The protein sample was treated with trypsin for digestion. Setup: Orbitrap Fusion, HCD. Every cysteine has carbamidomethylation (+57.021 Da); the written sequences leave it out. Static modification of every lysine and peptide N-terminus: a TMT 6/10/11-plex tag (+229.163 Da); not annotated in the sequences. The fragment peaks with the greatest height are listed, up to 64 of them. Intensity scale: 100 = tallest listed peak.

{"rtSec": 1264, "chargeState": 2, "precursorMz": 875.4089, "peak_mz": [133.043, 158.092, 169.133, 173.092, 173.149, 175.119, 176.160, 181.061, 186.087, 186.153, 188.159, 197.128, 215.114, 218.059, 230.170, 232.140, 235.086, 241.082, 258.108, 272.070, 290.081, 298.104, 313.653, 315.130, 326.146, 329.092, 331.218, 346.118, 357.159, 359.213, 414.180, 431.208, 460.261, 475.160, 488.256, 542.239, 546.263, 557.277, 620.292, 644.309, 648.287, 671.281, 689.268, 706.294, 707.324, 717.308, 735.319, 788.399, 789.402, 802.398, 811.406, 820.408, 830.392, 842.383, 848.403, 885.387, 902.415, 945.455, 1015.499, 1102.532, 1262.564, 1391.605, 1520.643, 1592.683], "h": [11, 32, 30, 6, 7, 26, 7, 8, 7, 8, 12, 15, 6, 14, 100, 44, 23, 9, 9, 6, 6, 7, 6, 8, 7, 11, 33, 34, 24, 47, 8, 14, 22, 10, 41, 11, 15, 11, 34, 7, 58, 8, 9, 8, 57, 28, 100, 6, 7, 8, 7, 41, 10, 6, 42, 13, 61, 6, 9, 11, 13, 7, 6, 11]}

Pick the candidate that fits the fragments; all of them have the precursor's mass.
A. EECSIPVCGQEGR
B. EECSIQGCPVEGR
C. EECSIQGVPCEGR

Option A, EECSIPVCGQEGR. b and y ions that find a matching peak: 15 for A, 12 for B and 12 for C.

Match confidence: very strong
Peak assignments: {"133.043": "imm C(cam)", "158.092": "y1-NH3", "169.133": "PV-CO internal", "175.119": "y1", "186.087": "GQ internal", "197.128": "PV internal", "215.114": "y2-NH3", "218.059": "CG internal", "230.170": "tag ion", "232.140": "y2", "258.108": "QE internal", "272.070": "EC-H2O internal", "290.081": "EC internal", "315.130": "GQE internal", "331.218": "a1", "346.118": "CGQ internal", "357.159": "PVC internal", "359.213": "b1", "414.180": "PVCG internal", "460.261": "a2", "475.160": "CGQE internal", "488.256": "b2", "542.239": "PVCGQ internal", "546.263": "y5", "620.292": "a3", "648.287": "b3", "671.281": "PVCGQE internal", "689.268": "y6-NH3", "706.294": "y6", "707.324": "a4", "717.308": "b4-H2O", "735.319": "b4", "820.408": "a5", "830.392": "b5-H2O", "848.403": "b5", "885.387": "y8-NH3", "902.415": "y8", "945.455": "b6", "1015.499": "y9", "1102.532": "y10", "1262.564": "y11", "1391.605": "y12"}